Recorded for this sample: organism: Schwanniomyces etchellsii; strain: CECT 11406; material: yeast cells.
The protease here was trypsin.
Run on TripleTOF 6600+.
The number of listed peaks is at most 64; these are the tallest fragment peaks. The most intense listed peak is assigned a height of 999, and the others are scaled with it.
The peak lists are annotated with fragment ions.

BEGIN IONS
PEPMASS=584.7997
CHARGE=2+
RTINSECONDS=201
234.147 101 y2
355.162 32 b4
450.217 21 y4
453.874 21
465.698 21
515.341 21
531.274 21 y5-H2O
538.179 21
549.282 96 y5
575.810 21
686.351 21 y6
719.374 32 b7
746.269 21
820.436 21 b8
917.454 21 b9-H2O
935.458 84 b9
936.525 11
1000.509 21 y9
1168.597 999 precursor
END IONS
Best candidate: APADKHVTDSK
Certainty: 99%
Modified residues: none
Mass error: -3.0 ppm
Intensity explained: 91%
Backbone bonds with an ion: 7 of 10
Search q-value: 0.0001
Observed mass: 1167.585 Da
Order not fixed by the main ion series: A1-P2, A3-D4, S10-K11